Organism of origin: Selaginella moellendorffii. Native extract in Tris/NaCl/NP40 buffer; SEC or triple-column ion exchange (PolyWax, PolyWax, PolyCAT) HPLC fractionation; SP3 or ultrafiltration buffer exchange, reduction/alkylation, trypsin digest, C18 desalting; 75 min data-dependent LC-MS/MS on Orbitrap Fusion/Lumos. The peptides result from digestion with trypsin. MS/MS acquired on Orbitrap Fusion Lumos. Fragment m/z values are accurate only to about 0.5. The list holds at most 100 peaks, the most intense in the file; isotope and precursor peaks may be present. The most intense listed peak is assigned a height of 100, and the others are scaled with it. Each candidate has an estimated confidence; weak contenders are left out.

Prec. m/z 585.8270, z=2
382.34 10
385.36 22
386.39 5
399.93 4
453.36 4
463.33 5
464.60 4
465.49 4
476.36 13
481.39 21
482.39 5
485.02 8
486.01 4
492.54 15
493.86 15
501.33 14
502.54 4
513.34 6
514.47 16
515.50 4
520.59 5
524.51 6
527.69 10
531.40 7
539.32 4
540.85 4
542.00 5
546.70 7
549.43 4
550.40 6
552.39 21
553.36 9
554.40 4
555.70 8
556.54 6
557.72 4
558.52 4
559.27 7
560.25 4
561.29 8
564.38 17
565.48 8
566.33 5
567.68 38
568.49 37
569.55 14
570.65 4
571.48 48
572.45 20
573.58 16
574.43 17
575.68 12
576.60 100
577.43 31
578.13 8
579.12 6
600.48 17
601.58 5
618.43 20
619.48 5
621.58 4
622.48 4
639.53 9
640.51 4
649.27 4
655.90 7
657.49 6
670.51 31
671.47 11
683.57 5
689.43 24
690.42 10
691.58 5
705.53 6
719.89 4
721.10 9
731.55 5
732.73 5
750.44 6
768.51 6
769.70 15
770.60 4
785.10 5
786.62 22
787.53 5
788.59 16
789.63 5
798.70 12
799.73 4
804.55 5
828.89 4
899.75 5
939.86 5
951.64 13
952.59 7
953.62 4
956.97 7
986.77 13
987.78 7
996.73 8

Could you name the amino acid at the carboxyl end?
It is arginine (R).

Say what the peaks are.
385.36 -> y3+; 514.47 -> y4+; 571.48 -> y5+; 670.51 -> y6+; 798.70 -> y7+; 986.77 -> y9+; 493.86 -> y9++; 501.33 -> b5+; 600.48 -> b6+; 657.49 -> b7+; 786.62 -> b8+; 996.73 -> b10+; 639.53 -> b7-H2O+; 768.51 -> b8-H2O+; 576.60 -> parent-H2O++; 386.39 -> y3+ isotope; 515.50 -> y4+ isotope; 572.45 -> y5+ isotope; 601.58 -> b6+ isotope; 671.47 -> y6+ isotope; 787.53 -> b8+ isotope; 799.73 -> y7+ isotope; 987.78 -> y9+ isotope

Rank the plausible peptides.
- ALSTQVGEPLR (near certain, 99%)

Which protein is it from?
SH3 domain-containing protein (SELMODRAFT_164821, D8QRJ8), residues 130 to 140; number of other genes with the same peptide: 1.